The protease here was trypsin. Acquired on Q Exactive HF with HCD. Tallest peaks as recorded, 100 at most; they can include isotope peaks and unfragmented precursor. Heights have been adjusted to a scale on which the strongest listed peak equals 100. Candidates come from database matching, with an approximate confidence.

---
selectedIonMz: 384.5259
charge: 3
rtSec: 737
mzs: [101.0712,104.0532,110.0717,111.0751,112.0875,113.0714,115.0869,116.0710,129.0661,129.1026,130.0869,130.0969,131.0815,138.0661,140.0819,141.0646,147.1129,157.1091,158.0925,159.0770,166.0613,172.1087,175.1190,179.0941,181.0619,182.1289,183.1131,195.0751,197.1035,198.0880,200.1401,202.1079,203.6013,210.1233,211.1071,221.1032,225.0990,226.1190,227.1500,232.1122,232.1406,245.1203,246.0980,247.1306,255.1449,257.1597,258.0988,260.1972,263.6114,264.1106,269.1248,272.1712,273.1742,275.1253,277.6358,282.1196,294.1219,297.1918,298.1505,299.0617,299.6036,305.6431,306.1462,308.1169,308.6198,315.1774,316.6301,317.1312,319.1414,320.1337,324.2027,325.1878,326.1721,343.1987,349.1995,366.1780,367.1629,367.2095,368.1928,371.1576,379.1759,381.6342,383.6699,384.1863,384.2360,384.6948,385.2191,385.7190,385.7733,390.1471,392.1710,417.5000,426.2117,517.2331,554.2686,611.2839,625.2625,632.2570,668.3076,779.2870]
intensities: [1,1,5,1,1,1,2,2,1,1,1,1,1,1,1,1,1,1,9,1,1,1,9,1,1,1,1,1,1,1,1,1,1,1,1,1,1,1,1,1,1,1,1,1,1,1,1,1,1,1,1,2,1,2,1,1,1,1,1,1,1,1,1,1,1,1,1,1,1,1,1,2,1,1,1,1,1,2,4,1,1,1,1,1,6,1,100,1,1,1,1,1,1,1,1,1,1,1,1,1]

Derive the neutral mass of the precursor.
It is 1150.556 Da, since (m/z − 1.00728) × 3 gives that value.

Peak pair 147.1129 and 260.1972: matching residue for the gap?
The residue matching the gap of 113.0843 is leucine or isoleucine (L/I), residue mass 113.0841.

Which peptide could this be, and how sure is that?
HHNQDM[+15.9949]IIK
Posterior probability: 99%

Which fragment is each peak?
immonium Q: 101.0712
immonium M: 104.0532
immonium H: 110.0717
immonium H+i: 111.0751
y1-18: 129.1026
y1-17: 130.0869
b2^2: 138.0661
y1: 147.1129
a2: 247.1306
y2: 260.1972
b2: 275.1253
b5-17^2: 308.1169
b5-17^2+i: 308.6198
b5^2: 316.6301
b5^2+i: 317.1312
b3-18: 371.1576
b6-17^2: 381.6342
b6^2: 390.1471
b4: 517.2331
b5: 632.2570
b6: 779.2870

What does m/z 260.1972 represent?
The annotation at m/z 260.1972 is y2, which stands for the last 2 residues (IK), charge 1+.

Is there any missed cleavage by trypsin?
Missed sites: 0.